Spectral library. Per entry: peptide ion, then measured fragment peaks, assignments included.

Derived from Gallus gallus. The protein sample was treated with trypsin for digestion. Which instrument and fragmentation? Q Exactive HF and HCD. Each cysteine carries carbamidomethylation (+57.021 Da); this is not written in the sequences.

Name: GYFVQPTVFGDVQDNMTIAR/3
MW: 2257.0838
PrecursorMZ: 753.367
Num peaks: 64
120.081 999 imm F
129.102 146
130.065 35
130.086 46
136.076 330 imm Y
147.113 83
158.092 42 y1-17
159.092 106
171.113 79 int(PT-28)
173.092 47
173.129 73 int(TV-28)
175.119 209 y1
181.097 132 int(PT-18)
185.165 123
187.108 48
187.144 82 int(TI-28)
193.097 198 a2
197.129 47 int(TI-18)
199.108 125 int(PT)
199.180 63
201.124 71 int(TV)
213.160 80
215.139 75 int(TI)
216.098 42
219.149 126 int(FV-28)
221.092 168 b2
227.103 49
227.176 45
228.134 79 int(VQ)
246.156 96 y2
247.144 69 int(FV)
249.160 38
280.166 99 int(PTV-18)
298.177 66 int(PTV)
299.173 39
320.124 92 int(FGD)
323.139 73
359.241 70 y3
368.161 316 b3
375.205 38 int(FVQ)
381.212 36
391.197 51
409.208 49
460.289 146 y4
467.230 79 b4
591.332 71 y5
617.293 116 int(PTVFGD)
705.373 190 y6
717.321 51
816.466 62
820.400 294 y7
929.549 34
931.431 88 y8-17
948.457 287 y8
958.533 63
1047.528 89 y9
1050.538 37
1162.551 46 y10
1163.569 54
1190.621 35
1191.653 50
1219.577 154 y11
1366.644 128 y12
1465.714 39 y13
Conf.: almost certain